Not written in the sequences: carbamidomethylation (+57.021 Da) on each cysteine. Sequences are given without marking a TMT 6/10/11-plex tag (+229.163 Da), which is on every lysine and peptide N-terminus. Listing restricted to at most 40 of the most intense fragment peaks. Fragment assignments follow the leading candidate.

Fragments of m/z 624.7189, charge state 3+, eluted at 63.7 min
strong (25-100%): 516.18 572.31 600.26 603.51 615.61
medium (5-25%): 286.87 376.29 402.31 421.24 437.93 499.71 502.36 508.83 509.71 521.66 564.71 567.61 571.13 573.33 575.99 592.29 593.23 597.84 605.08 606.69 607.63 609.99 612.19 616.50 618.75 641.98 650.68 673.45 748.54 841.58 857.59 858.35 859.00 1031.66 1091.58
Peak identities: 376.29 (y1), 572.31 (y3), 286.87 (y3 2+), 673.45 (y4), 841.58 (y6), 421.24 (y6 2+), 402.31 (b3 2+), 1031.66 (b5), 516.18 (b5 2+), 564.71 (b6 2+), 641.98 (b8-H2O 2+), 600.26 (b7 2+ or y9 2+), 618.75 (precursor-H2O 3+), 573.33 (y3 isotope)
Best candidate: KSEVEPATPVK
P(correct): 99%
PTMs: only the fixed ones
Molecular formula: C76[13C]12H149N16[15N]3O24
Monoisotopic mass: 1871.1336 Da
Error: +0.7 ppm
Measured neutral mass: 1871.135 Da
Order not fixed by the main ion series: K1-E3, V4-E5, P9-V10

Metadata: Sample source (organism): Paratrimastix pyriformis. Conditions of this sample: material: cells; tmt channels: differential centrifugation subcellular fractions (LOPIT). The enzyme used for digestion was trypsin. Mass spectrometer Orbitrap Fusion, fragmentation CID. Fragment m/z values are accurate only to about 0.5.